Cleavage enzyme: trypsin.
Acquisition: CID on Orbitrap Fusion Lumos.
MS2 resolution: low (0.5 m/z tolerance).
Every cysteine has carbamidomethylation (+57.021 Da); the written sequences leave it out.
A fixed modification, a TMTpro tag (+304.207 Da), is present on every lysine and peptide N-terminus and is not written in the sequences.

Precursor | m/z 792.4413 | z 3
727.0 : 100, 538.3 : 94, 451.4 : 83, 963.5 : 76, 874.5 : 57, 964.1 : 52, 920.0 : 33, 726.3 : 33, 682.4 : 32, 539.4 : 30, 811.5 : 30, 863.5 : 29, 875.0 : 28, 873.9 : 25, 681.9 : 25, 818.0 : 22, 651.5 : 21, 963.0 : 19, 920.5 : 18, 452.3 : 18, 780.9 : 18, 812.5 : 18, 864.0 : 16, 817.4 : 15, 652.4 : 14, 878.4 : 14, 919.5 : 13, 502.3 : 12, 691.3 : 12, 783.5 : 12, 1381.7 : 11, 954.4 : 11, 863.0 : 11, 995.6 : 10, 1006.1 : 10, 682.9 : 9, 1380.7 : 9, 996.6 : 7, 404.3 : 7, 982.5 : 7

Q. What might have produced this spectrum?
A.
#1 VTFSQDPTTVALCISK [0.99]

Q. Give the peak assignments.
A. y1 451.4, y2 538.3, y3 651.5, y4 811.5, y6 995.6, b1 404.3, b6 982.5, b10 1380.7, b10++ 691.3, b11++ 726.3, b14++ 920.0, b15++ 963.5, b10-H2O++ 681.9, y1 isotope 452.3, y2 isotope 539.4, y4 isotope 812.5, y6 isotope 996.6

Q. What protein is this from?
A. Nectin-2 (NECTIN2, Q92692), residues 171 to 186.

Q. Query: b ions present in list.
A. b1, b6, b10, b11, b14 and b15.

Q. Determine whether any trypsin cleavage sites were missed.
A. Zero missed sites.

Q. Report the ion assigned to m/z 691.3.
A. m/z 691.3: b10++, the first 10 residues (VTFSQDPTTV), charge 2+.